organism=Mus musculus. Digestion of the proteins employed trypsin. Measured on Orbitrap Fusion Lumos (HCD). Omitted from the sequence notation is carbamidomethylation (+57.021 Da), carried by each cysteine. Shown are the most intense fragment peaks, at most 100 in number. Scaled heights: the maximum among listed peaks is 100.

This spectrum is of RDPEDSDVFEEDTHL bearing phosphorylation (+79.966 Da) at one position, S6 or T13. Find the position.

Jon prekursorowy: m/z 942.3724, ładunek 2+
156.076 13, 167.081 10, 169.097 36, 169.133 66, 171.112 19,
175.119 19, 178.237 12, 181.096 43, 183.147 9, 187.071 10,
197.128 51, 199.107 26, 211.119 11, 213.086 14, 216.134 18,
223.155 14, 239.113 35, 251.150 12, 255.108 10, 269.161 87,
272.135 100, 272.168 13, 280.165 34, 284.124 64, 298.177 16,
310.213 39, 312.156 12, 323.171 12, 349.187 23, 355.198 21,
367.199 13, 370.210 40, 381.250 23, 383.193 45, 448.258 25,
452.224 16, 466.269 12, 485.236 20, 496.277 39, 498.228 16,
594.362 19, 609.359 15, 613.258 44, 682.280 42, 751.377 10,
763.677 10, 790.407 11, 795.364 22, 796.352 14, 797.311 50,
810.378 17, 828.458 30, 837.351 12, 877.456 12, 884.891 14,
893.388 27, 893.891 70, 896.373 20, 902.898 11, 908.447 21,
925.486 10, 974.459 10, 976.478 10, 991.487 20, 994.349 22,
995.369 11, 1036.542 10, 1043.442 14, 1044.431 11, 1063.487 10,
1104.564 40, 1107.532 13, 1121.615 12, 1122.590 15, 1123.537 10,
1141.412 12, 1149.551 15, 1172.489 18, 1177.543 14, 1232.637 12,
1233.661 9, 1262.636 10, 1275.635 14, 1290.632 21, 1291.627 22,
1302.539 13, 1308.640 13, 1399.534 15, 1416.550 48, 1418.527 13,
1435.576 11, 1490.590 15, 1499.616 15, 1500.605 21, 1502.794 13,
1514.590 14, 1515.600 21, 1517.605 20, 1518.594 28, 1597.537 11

Ion evidence (y3 at 370.210, y4 at 485.236 and b8 at 994.349) fits S6, not T13. The modification sits at S6, so the peptide is RDPEDS[+79.9663]DVFEEDTHL.

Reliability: 99%
Fragment ions: 251.15 is y2-H2O; 255.11 is b2-NH3; 269.16 is y2; 272.14 is b2; 370.21 is y3; 485.24 is y4; 498.23 is b4; 613.26 is b5; 682.28 is b6-H3PO4; 797.31 is b7-H3PO4; 893.39 is prec-H3PO4²⁺; 896.37 is b8-H3PO4; 994.35 is b8; 1043.44 is b9-H3PO4; 1141.41 is b9; 1172.49 is b10-H3PO4; 1416.55 is b12-H3PO4; 1517.61 is b13-H3PO4